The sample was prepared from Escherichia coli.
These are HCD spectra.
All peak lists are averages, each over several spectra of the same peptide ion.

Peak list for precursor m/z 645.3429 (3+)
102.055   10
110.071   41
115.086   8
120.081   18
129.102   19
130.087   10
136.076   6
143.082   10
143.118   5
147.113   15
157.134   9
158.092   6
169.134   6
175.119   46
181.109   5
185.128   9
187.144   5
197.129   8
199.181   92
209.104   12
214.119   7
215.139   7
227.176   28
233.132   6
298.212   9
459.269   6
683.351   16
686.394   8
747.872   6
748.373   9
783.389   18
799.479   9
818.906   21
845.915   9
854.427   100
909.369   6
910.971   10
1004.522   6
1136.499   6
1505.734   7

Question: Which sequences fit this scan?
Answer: LIAAAEAC[+57.0215]IAELNLNAVR with a sodium ion in place of a proton (+21.982 Da); the site is not settled
Chance of being right: 0.99

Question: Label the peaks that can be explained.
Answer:
immonium E	102.055
AA-CO internal	115.086
AA internal	143.082
IA-CO internal	157.134
y1-NH3	158.092
y1	175.119
IA internal	185.128
a2	199.181
AAA internal	214.119
b2	227.176
b3	298.212
y4	459.269
y12++	683.351
y6	686.394
y13++	747.872
y13++ M+1	748.373
y14++	783.389
y7	799.479
y15++	818.906
y16-NH3++	845.915
y16++	854.427
y17++	910.971
y9-NH3	1004.522

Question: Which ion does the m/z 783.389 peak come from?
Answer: m/z 783.389 represents y14++, namely the last 14 residues (AEACIAELNLNAVR), charge 2+.

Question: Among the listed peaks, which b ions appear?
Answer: b2 and b3.

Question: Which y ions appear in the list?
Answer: y1, y4, y6, y7, y12, y13, y14, y15, y16 and y17.

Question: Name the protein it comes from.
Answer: 5'-methylthioadenosine/S-adenosylhomocysteine nucleosidase (mtnN, P0AF12), residues 125 to 142.